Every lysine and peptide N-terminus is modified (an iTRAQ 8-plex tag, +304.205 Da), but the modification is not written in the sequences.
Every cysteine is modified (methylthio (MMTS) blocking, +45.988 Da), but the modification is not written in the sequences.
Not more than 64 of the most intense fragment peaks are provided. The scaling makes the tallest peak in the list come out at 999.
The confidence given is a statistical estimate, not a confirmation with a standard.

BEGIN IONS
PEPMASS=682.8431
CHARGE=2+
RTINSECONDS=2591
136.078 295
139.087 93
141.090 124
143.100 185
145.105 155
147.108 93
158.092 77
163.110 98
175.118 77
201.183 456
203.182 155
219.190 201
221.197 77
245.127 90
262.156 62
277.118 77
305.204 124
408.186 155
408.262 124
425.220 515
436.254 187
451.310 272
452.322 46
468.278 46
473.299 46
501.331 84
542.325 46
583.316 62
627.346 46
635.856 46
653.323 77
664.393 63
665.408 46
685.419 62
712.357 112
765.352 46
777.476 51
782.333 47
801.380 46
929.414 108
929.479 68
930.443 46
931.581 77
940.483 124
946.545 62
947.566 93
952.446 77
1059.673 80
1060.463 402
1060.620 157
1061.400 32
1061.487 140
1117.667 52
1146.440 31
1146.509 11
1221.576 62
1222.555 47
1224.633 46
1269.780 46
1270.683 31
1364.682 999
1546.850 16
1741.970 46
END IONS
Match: MFEIDYSR 0.98
Molecular formula: C54[13C]7H93N14[15N]O18S | Monoisotopic mass: 1363.6749 Da | Precursor mass error: -2.4 ppm | Explained intensity: 40% | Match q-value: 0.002 | Measured neutral mass: 1363.672 Da
Peak assignments: y(1) at 175.118; y(2) at 262.156; y(3) at 425.220; y(5) at 653.323; b(1) at 436.254; b(2) at 583.316; b(3) at 712.357; b(5) at 940.483; y(1)-NH3 at 158.092; y(2)-NH3 at 245.127; y(3)-NH3 at 408.186; y(6)-NH3 at 765.352; a(1) at 408.262; prec at 1364.682; imm. Y at 136.078

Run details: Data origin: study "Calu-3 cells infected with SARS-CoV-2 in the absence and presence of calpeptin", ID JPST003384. Origin (species): Homo sapiens. Enzymatic digestion was performed using trypsin. The experiment used TripleTOF 5600 as its mass spectrometer.